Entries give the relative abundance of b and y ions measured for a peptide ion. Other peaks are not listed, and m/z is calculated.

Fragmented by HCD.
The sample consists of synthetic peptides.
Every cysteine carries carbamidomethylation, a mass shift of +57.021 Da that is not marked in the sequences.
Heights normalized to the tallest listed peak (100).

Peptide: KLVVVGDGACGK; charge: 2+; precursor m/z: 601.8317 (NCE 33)
147.113 6 y1
204.134 14 y2
242.186 20 b2
341.255 36 b3
364.165 35 y3
382.174 1 y8++
431.708 1 y9++
435.202 8 y4
440.323 26 b4
481.242 1 y10++
492.223 50 y5
539.392 18 b5
596.413 2 b6
607.250 14 y6
664.272 100 y7
711.440 5 b7
763.340 92 y8
768.461 2 b8
839.499 5 b9
862.409 83 y9
961.477 91 y10
999.529 3 b10
1056.551 3 b11
1074.561 32 y11

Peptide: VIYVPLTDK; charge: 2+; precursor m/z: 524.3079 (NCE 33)
147.113 2 y1
213.160 25 b2
262.140 4 y2
287.166 3 y5++
336.700 1 y6++
363.187 18 y3
376.223 8 b3
476.271 3 y4
573.324 100 y5
672.393 13 y6
835.456 35 y7
901.503 1 b8
948.540 3 y8

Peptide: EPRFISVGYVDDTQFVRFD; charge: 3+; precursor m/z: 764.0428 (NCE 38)
134.045 53 y1
227.103 24 b2
281.113 33 y2
437.214 86 y3
530.272 26 b4
536.283 39 y4
643.356 15 b5
683.351 76 y5
730.388 32 b6
811.410 57 y6
886.478 100 b8
912.457 67 y7
1027.484 44 y8
1049.542 55 b9
1142.511 86 y9
1241.580 25 y10

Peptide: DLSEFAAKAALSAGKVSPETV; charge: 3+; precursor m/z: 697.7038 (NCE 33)
118.086 49 y1
219.134 100 y2
229.118 87 b2
316.150 24 b3
431.719 3 b8++
445.229 43 y4
467.237 8 b9++
532.261 22 y5
544.303 2 y11++
592.261 6 b5
631.330 4 y6
663.298 15 b6
679.388 9 y14++
714.906 7 y15++
734.336 15 b7
759.425 6 y7
780.425 15 b16++
816.446 34 y8
823.941 23 b17++
823.959 23 y17++
872.467 4 b18++
887.483 22 y9
888.481 11 y18++
931.997 13 y19++
933.468 22 b9
936.989 12 b19++
974.515 31 y10
987.513 4 b20++
1004.505 36 b10
1087.599 9 y11
1117.589 7 b11
1158.636 5 y12
1229.674 9 y13
1332.679 5 b14

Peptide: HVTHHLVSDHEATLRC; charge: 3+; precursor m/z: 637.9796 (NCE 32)
179.048 42 y1
237.135 68 b2
306.654 40 b5++
335.150 12 y2
338.182 13 b3
363.196 29 b6++
412.730 16 b7++
443.714 37 y7++
456.246 13 b8++
475.241 25 b4
513.759 19 b9++
544.743 24 y9++
549.281 26 y4
582.289 16 b10++
594.277 23 y10++
612.300 12 b5
620.318 81 y5
646.810 23 b11++
650.819 17 y11++
682.329 11 b12++
719.349 73 y12++
725.384 15 b6
749.361 62 y6
787.878 46 y13++
824.453 13 b7
838.402 100 y14++
886.420 50 y7
887.936 13 y15++
1001.447 14 y8
1026.512 25 b9
1088.479 54 y9
1187.547 38 y10
1300.631 30 y11

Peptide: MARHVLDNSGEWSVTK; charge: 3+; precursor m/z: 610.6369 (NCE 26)
147.113 26 y1
248.160 32 y2
298.160 44 b5++
354.702 46 b6++
359.186 5 b3
412.216 100 b7++
434.261 18 y4
447.222 4 y8++
469.237 53 b8++
496.245 51 b4
504.243 19 y9++
512.753 50 b9++
541.264 15 b10++
595.313 62 b5
605.785 27 b11++
618.299 5 y11++
620.340 42 y5
708.397 15 b6
742.341 14 b13++
749.383 25 y6
806.404 76 y7
823.424 23 b7
849.932 5 y15++
893.436 43 y8
1007.479 45 y9
1024.499 7 b9
1122.506 48 y10
1235.590 13 y11

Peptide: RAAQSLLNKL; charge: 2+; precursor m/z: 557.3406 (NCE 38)
132.102 65 y1
260.197 58 y2
374.240 11 y3
514.273 71 b5
627.357 100 b6
740.441 76 b7
854.484 51 b8

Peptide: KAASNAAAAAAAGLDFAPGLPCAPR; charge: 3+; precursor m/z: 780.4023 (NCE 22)
272.172 8 y2
300.650 8 y5++
343.209 2 y3
414.222 4 b10++
434.229 49 y8++
449.741 11 b11++
469.747 6 y9++
485.259 8 b12++
513.770 15 b13++
543.282 3 y10++
543.289 3 b6
570.312 9 b14++
600.292 43 y5
614.326 3 b7
627.826 33 b15++
657.337 3 y12++
685.363 3 b8
701.360 30 b16++
713.376 2 y6
736.878 21 b17++
756.400 4 b9
770.398 5 y7
813.915 2 b19++
827.437 5 b10
867.451 100 y8
870.457 8 b20++
898.474 7 b11
938.488 13 y9
1026.533 8 b13
1085.556 7 y10
1139.617 2 b14
1200.583 9 y11
1254.644 4 b15
1370.688 2 y13
1401.712 3 b16
1472.749 12 b17

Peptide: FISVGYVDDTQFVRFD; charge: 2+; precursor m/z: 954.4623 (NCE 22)
261.160 48 b2
281.113 8 y2
348.192 35 b3
437.214 100 y3
447.260 10 b4
504.282 12 b5
536.283 24 y4
667.345 16 b6
683.351 28 y5
702.825 3 y11++
731.336 8 y12++
766.413 16 b7
780.870 23 y13++
811.410 11 y6
814.409 32 b14++
824.386 71 y14++
880.928 5 y15++
881.440 10 b8
887.944 16 b15++
912.457 16 y7
996.467 5 b9
1027.484 16 y8
1097.515 3 b10
1142.511 63 y9
1225.573 5 b11
1241.580 51 y10
1372.642 5 b12
1404.643 23 y11
1461.664 64 y12
1471.710 12 b13
1560.733 9 y13
1627.812 1 b14
1647.765 20 y14

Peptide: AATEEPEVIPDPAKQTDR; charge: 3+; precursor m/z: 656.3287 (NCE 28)
143.081 9 b2
175.119 12 y1
244.129 7 b3
373.172 2 b4
408.222 15 y7++
502.214 6 b5
514.262 25 y9++
570.804 12 y10++
620.338 8 y11++
684.859 2 y12++
733.386 100 y13++
788.896 12 b15++
797.907 14 y14++
815.437 19 y7
862.429 11 y15++
912.952 12 y16++
948.471 1 y17++
1027.517 40 y9
1140.601 5 y10

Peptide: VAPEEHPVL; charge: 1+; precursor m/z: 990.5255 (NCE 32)
328.223 26 y3
397.208 4 b4
465.282 19 y4
526.251 19 b5
594.325 8 y5
663.310 100 b6
760.362 16 b7
820.420 56 y7
859.431 13 b8
891.457 8 y8

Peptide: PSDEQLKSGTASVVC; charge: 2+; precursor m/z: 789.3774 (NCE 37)
179.048 100 y1
185.092 8 b2
278.117 30 y2
300.119 18 b3
377.185 1 y3
429.162 18 b4
443.219 1 b8++
464.217 1 y4
471.730 1 b9++
522.254 1 b10++
557.220 26 b5
557.772 1 b11++
601.288 3 b12++
650.823 1 b13++
670.304 24 b6
798.399 6 b7
885.431 4 b8
908.451 2 y9
942.453 1 b9
1043.500 2 b10
1114.537 2 b11
1201.570 4 b12
1300.638 2 b13

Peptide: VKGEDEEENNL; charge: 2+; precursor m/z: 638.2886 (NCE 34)
132.102 41 y1
228.171 55 b2
246.145 50 y2
285.192 7 b3
360.188 12 y3
394.177 9 b7++
414.235 43 b4
515.720 18 b9++
529.262 61 b5
572.741 8 b10++
658.304 52 b6
787.347 87 b7
916.389 100 b8
1030.432 84 b9
1144.475 29 b10
1176.501 7 y10